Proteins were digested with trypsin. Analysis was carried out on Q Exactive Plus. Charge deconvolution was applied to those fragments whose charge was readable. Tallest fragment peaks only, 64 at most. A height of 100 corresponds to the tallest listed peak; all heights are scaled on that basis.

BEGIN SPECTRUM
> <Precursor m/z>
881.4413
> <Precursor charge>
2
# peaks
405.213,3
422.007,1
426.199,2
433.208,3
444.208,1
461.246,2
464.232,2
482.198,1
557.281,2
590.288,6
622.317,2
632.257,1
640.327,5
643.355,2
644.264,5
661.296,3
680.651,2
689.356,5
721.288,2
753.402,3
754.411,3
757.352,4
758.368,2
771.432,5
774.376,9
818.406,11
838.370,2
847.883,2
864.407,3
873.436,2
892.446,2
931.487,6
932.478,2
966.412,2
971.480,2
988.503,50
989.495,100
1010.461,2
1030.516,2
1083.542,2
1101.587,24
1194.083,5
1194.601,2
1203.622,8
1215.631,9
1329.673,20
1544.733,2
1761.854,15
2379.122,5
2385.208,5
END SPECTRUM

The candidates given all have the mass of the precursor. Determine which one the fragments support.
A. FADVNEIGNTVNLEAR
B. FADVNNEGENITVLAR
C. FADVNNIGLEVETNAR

FADVNNIGLEVETNAR, labeled C. Number of matched b and y ions: 3 for A, 5 for B and 12 for C.

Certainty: confident
Assigned peaks: 461.25 y4, 590.29 y5 +E, 689.36 y6 +V, 818.41 y7 +E, 931.49 y8 +L, 988.50 y9 +G, 1101.59 y10 +I, 1215.63 y11 +N, 1329.67 y12 +N, 433.21 b4, 661.30 b6 +NN, 774.38 b7 +I, 971.48 y9-NH3, 644.26 b6-NH3, 757.35 b7-NH3, 405.21 a4, 444.21 VETN internal